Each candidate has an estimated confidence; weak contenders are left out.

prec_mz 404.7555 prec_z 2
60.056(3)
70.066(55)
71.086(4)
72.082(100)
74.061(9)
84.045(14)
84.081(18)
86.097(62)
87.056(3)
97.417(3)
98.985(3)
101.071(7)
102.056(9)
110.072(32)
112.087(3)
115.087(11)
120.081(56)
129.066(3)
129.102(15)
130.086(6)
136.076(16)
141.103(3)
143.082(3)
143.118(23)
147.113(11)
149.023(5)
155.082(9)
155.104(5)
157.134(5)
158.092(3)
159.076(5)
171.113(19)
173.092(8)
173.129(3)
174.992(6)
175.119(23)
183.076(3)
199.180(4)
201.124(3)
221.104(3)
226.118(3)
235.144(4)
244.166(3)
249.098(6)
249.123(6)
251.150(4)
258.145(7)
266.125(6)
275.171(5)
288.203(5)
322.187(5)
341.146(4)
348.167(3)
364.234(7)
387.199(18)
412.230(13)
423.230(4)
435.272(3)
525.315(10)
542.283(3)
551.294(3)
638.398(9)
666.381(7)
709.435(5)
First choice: VALLHQK [very strong, 99%]
Molecular formula: C37H65N11O9
Theoretical neutral mass: 807.4967 Da
Backbone bonds with an ion: 6 of 6
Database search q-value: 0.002
Peak annotations:
60.056(3) (none)
70.066(55) (none)
71.086(4) (none)
72.082(100) (immonium V)
74.061(9) (none)
84.045(14) (immonium Q-NH3)
84.081(18) (immonium K-NH3)
86.097(62) (immonium L/I)
87.056(3) (none)
97.417(3) (none)
98.985(3) (none)
101.071(7) (immonium Q)
102.056(9) (none)
110.072(32) (immonium H)
112.087(3) (none)
115.087(11) (none)
120.081(56) (none)
129.066(3) (none)
129.102(15) (y1-H2O)
130.086(6) (y1-NH3)
136.076(16) (none)
141.103(3) (none)
143.082(3) (none)
143.118(23) (a2)
147.113(11) (y1)
149.023(5) (none)
155.082(9) (none)
155.104(5) (none)
157.134(5) (none)
158.092(3) (none)
159.076(5) (none)
171.113(19) (b2)
173.092(8) (none)
173.129(3) (none)
174.992(6) (none)
175.119(23) (none)
183.076(3) (none)
199.180(4) (none)
201.124(3) (none)
221.104(3) (none)
226.118(3) (none)
235.144(4) (none)
244.166(3) (none)
249.098(6) (none)
249.123(6) (none)
251.150(4) (LH internal)
258.145(7) (y2-NH3)
266.125(6) (HQ internal)
275.171(5) (y2)
288.203(5) (none)
322.187(5) (none)
341.146(4) (none)
348.167(3) (none)
364.234(7) (LLH internal)
387.199(18) (none)
412.230(13) (y3)
423.230(4) (none)
435.272(3) (ALLH internal)
525.315(10) (y4)
542.283(3) (none)
551.294(3) (none)
638.398(9) (y5)
666.381(7) (none)
709.435(5) (y6)

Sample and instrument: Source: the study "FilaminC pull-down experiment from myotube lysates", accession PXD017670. Organisms in this study: Homo sapiens and Mus musculus. Sample conditions: strain: C2 myotubes; material: myotube lysate pull-down eluate (gel band). Enzyme used for proteolysis: trypsin. MS/MS acquired on Q Exactive. Processing: isotope clusters collapsed and converted to charge 1; other peaks left as measured.